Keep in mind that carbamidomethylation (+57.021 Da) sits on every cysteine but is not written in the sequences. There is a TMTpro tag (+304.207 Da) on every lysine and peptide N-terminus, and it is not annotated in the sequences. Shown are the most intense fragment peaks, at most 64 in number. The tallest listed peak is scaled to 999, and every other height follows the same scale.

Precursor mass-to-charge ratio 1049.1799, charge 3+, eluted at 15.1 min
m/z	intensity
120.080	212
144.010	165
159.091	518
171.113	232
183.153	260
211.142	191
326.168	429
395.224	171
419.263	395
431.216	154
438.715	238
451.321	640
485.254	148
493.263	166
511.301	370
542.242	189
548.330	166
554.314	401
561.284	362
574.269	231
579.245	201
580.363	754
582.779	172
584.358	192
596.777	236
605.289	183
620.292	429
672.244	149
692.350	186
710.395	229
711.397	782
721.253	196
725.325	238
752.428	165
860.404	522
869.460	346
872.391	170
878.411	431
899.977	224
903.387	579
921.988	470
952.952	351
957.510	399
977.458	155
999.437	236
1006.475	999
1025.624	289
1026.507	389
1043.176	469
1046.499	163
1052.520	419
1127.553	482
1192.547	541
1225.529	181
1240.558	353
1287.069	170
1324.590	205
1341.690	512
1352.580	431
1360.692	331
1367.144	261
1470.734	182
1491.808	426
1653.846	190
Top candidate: NTGDADQWCPLLETLTDAEMEK
Probability correct: 0.99
PTMs: only the fixed ones; Cleavages seen: 13 of 21; Protein: SWI/SNF-related matrix-associated actin-dependent regulator of chromatin subfamily B member 1 (SMARCB1, Q12824); Protein positions: 342-363; Order not shown by the fragments: T2-D4, A5-D6, P10-L12, T14-L15, D17-E19
Assigned peaks: Imm-W (159.091), b1 (419.263), internal TLTD (431.216), y1 (451.321), internal PLLET (554.314), y2 (580.363), b4 (692.350), y3 (711.397), b6-18 (860.404), b6 (878.411), b7 (1006.475), y6 (1026.507), p-18(3+) (1043.176), y7 (1127.553), b8 (1192.547), a9 (1324.590), y9 (1341.690), b9 (1352.580), y10 (1470.734)

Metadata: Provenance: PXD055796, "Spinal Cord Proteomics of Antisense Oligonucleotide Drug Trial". Derived from Homo sapiens. The sample: run type: fraction series; material: spinal cord tissue; extract: high-pH reversed-phase peptide fraction; fraction: 62. Digest: trypsin. How were the spectra acquired? On Orbitrap Astral, using HCD.